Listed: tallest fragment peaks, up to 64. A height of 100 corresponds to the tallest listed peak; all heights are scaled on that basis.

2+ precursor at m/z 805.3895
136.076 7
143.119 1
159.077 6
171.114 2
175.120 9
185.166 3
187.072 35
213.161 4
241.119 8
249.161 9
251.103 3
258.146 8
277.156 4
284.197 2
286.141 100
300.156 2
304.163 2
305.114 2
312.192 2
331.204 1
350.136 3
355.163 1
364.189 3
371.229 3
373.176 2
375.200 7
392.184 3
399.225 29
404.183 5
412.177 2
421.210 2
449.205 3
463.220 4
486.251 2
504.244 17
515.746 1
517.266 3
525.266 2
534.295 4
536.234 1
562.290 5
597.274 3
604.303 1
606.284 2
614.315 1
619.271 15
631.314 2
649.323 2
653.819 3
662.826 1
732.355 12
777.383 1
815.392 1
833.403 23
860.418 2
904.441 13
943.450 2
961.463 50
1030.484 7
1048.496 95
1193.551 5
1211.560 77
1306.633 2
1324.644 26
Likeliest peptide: DAVLYSGATLDEAER - high
Modifications: none | Elemental formula: C68H108N18O27 | Precursor error: +0.8 ppm | Bonds covered: 13 of 14 | Observed mass: 1608.764 Da
Peak labels:
* 175.120 = y1
* 304.163 = y2
* 375.200 = y3
* 504.244 = y4
* 619.271 = y5
* 732.355 = y6
* 833.403 = y7
* 904.441 = y8
* 961.463 = y9
* 1048.496 = y10
* 1211.560 = y11
* 606.284 = y11++
* 1324.644 = y12
* 662.826 = y12++
* 187.072 = b2
* 286.141 = b3
* 399.225 = b4
* 562.290 = b5
* 649.323 = b6
* 777.383 = b8
* 1306.633 = b13
* 815.392 = y7-H2O
* 943.450 = y9-H2O
* 1030.484 = y10-H2O
* 515.746 = y10-H2O++
* 1193.551 = y11-H2O
* 597.274 = y11-H2O++
* 653.819 = y12-H2O++
* 631.314 = b6-H2O
* 860.418 = b9-H2O
* 159.077 = a2
* 258.146 = a3
* 371.229 = a4
* 534.295 = a5
* 143.119 = int AV-CO
* 171.114 = int AV
* 185.166 = int VL-CO
* 213.161 = int VL
* 249.161 = int LY-CO
* 251.103 = int YS
* 277.156 = int LY
* 284.197 = int AVL
* 364.189 = int LYS
* 421.210 = int LYSG
* 136.076 = imm. Y

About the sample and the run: Material from Homo sapiens was analysed. For digestion, trypsin was used. Fragmented by HCD.